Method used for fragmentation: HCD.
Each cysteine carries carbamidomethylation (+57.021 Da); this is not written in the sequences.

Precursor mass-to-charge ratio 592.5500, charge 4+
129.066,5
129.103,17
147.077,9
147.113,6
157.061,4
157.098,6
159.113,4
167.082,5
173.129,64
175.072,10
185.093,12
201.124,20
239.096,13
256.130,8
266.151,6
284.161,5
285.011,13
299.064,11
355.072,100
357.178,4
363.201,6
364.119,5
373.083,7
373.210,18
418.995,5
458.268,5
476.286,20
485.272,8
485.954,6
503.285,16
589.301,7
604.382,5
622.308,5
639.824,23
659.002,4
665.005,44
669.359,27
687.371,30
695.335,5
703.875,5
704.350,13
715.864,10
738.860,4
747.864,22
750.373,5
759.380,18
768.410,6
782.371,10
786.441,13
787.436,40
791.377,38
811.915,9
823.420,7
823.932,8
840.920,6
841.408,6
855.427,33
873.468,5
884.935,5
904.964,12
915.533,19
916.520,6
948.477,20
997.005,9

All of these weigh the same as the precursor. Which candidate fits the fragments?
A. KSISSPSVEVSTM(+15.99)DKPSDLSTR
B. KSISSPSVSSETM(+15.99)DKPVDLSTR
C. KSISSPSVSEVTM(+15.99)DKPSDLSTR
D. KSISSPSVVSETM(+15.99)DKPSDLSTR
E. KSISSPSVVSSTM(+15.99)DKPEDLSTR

B
Per candidate, the matched b and y ions number 8 for A, 16 for B, 10 for C, 8 for D and 8 for E.

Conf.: 0.99
Fragment matches: 363.201 -> y3 | 476.286 -> y4 | 787.436 -> y7 | 915.533 -> y8 | 458.268 -> y8^2 | 589.301 -> y10^2 | 639.824 -> y11^2 | 704.350 -> y12^2 | 747.864 -> y13^2 | 791.377 -> y14^2 | 840.920 -> y15^2 | 622.308 -> y17^3 | 503.285 -> b5 | 687.371 -> b7 | 786.441 -> b8 | 873.468 -> b9 | 695.335 -> y12-H2O^2 | 715.864 -> y13-CH4SO^2 | 738.860 -> y13-H2O^2 | 759.380 -> y14-CH4SO^2 | 485.272 -> b5-H2O | 669.359 -> b7-H2O | 782.371 -> b15-NH3^2 | 266.151 -> int PSV-H2O | 284.161 -> int PSV | 364.119 -> int TM(+15.99)D